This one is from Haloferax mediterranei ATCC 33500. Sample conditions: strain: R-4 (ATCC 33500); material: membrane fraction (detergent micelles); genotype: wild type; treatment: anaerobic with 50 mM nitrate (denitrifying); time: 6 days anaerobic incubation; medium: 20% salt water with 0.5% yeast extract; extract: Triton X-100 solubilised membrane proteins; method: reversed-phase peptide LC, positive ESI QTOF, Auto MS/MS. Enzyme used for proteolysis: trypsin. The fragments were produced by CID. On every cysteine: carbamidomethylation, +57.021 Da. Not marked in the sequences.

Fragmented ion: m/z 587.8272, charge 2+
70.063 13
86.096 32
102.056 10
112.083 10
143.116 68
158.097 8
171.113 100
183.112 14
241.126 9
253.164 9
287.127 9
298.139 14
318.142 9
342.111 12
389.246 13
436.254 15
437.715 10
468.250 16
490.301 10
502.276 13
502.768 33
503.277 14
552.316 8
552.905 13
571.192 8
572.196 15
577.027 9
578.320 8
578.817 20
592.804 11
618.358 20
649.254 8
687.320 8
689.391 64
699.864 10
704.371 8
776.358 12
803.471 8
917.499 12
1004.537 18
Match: AVSN[+0.9840]LAQTTLR
How sure: favoured, 80%
Runners-up: none of these (outside chance, 20%)
Peak assignments:
86.096: Imm-L/I
143.116: a2
171.113: b2
389.246: y3
468.250: b5-H2O
490.301: y4
502.768: y9(2+)
552.316: y10(2+)
578.817: precursor-H2O(2+)
618.358: y5
689.391: y6
917.499: y8
1004.537: y9